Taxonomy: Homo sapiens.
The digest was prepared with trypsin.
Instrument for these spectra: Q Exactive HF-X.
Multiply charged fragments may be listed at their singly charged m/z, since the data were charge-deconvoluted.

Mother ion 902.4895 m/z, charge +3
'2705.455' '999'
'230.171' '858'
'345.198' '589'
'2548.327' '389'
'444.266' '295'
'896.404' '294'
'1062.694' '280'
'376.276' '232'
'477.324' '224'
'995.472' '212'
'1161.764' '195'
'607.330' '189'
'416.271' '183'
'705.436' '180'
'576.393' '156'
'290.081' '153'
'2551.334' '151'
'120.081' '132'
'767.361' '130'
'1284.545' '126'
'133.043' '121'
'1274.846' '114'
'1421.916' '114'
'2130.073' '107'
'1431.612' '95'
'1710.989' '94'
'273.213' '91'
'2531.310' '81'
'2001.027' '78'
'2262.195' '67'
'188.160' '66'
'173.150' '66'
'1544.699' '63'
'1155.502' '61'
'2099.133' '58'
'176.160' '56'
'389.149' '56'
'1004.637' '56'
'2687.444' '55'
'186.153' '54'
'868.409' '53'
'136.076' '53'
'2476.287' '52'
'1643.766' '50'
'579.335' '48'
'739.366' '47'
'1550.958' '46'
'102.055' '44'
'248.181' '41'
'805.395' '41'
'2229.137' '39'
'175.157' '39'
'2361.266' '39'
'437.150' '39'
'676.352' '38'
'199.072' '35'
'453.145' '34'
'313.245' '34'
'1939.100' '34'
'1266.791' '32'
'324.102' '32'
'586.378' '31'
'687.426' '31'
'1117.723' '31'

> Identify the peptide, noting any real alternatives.
(tmt)-DVYC(cam)EVC(cam)EFLVK(tmt)EVTK(tmt) - 99%

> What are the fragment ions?
mz,ion
376.276,y1
477.324,y2
576.393,y3
705.436,y4
1062.694,y5
1161.764,y6
1274.846,y7
1421.916,y8
1550.958,y9
1710.989,y10
1939.100,y12
2099.133,y13
2262.195,y14
2361.266,y15
345.198,b1
444.266,b2
607.330,b3
767.361,b4
896.404,b5
995.472,b6
1155.502,b7
1284.545,b8
1431.612,b9
1544.699,b10
1643.766,b11
2001.027,b12
2130.073,b13
2229.137,b14
687.426,y4-H2O
416.271,a2
579.335,a3
739.366,a4
868.409,a5
2705.455,prec
290.081,int. C(cam)E
324.102,int. YC(cam)
389.149,int. C(cam)EV
437.150,int. C(cam)EF
453.145,int. YC(cam)E
586.378,int. VK(tmt)E
102.055,immonium E
120.081,immonium F
133.043,immonium C(cam)
136.076,immonium Y
230.171,tag ion

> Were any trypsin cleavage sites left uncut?
missed=1; after K12.